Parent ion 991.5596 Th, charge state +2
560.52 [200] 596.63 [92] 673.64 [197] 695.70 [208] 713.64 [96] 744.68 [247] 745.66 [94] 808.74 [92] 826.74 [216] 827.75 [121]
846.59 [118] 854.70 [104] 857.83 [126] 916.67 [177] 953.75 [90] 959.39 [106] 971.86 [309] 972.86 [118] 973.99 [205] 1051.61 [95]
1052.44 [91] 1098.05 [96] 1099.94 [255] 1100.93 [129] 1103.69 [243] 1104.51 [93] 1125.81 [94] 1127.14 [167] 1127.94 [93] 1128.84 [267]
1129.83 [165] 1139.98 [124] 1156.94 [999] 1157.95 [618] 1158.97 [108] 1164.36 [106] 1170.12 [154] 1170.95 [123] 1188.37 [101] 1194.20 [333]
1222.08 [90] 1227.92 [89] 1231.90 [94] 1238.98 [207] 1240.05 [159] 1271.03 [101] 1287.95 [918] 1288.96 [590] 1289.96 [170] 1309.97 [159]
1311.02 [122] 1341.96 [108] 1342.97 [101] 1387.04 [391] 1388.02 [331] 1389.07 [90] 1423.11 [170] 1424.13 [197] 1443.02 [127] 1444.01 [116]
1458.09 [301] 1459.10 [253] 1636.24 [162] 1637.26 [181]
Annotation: 1156.94: y11+ | 1287.95: y12+ | 1157.95: y11+ isotope | 1288.96: y12+ isotope | 1387.04: y13+ | 1388.02: y13+ isotope | 971.86: y9+ | 1458.09: y14+ | 1099.94: y10+ | 1459.10: y14+ isotope | 744.68: y7+ | 826.74: b9+ | 695.70: b8+ | 1238.98: b13+ | 560.52: y5+ | 673.64: y6+ | 1637.26: b17+ isotope | 1423.11: b15+ | 1636.24: b17+ | 1240.05: b13+ isotope | 1309.97: b14+ | 1100.93: y10+ isotope | 857.83: y8+ | 1311.02: b14+ isotope | 827.75: b9+ isotope | 972.86: y9+ isotope | 745.66: y7+ isotope | 1125.81: b12+ | 596.63: b7+ | 808.74: b9-H2O+
Peptide candidates:
- LGLAGLAVMGQNLALNVAEK [moderate]
- IGLAGLAVMGQNLALNIGEK [very low]
The fragments do not clearly separate these candidates.

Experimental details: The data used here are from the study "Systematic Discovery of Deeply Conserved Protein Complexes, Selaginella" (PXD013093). Sample source (organism): Selaginella moellendorffii. The sample: run type: fraction series; material: green tissue; extract: native protein extract, size exclusion chromatography; fraction: SEC fraction 23. Peptides were produced with trypsin as the protease. Tandem mass spectra were obtained on Orbitrap Fusion Lumos. Fragment m/z values are accurate only to about 0.5.